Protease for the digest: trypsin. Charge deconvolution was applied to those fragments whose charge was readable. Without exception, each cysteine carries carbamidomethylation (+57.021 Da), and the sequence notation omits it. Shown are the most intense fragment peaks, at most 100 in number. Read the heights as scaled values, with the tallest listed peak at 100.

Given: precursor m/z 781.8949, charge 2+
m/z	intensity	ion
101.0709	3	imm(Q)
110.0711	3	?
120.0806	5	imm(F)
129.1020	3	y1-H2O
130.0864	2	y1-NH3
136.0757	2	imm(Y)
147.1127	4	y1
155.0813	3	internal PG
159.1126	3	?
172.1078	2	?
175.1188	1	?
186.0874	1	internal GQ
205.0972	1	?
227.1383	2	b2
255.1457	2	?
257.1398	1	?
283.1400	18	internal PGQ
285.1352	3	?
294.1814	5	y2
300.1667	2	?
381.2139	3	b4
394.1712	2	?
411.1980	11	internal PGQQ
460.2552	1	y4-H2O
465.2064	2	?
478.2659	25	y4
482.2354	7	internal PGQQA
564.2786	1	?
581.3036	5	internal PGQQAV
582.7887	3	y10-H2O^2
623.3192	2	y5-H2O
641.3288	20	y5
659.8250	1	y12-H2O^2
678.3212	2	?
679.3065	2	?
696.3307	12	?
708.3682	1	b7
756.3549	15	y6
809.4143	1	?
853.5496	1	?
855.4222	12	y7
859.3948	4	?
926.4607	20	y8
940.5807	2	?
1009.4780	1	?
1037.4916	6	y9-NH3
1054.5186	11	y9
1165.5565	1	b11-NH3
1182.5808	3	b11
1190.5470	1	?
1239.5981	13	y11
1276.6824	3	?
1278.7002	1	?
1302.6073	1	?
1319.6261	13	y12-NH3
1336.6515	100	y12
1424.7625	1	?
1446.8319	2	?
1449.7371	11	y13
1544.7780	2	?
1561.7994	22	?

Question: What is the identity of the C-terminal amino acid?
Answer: K, lysine.

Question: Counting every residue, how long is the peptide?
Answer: Number of residues: 14.

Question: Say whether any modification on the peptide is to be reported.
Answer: Yes. Modification entry: acetylation on the N-terminus.

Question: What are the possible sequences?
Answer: (ac)-ALPGQQAVDYPSFK (prob. 99%)

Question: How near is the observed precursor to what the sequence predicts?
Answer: The expected m/z is 781.8961, making the error -1.5 ppm.